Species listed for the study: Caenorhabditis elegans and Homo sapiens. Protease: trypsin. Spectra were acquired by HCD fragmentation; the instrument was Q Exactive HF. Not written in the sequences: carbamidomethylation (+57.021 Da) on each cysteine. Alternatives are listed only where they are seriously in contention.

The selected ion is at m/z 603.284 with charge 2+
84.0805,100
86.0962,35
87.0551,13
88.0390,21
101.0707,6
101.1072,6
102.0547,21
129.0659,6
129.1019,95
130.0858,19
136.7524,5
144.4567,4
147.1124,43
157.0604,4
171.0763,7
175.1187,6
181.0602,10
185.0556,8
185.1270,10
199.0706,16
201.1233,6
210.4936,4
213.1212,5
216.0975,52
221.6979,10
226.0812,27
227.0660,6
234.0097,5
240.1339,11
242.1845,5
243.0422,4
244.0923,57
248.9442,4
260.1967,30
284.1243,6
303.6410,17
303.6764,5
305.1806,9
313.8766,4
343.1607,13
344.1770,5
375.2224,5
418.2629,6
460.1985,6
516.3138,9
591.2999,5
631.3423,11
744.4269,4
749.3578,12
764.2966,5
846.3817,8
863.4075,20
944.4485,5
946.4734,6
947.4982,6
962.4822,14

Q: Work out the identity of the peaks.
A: 147.1124 [y1], 260.1967 [y2], 375.2224 [y3], 591.2999 [y5], 749.3578 [y7], 863.4075 [y8], 962.4822 [y9], 244.0923 [b2], 343.1607 [b3], 129.1019 [y1-H2O], 130.0858 [y1-NH3], 242.1845 [y2-H2O], 846.3817 [y8-NH3], 226.0812 [b2-H2O], 227.0660 [b2-NH3], 87.0551 [a1], 216.0975 [a2], 84.0805 [K-NH3 immonium], 86.0962 [L/I immonium], 88.0390 [D immonium], 101.1072 [K immonium], 102.0547 [E immonium]

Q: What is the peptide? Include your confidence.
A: NEVNGTSEDIK
Match confidence: 99%

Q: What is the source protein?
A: Luc7-like protein 3 (LUC7L3, O95232, Homo sapiens), residues 414 to 424.

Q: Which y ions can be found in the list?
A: y1, y2, y3, y5, y7, y8 and y9.

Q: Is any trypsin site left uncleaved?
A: No.

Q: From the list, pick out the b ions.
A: b2 and b3.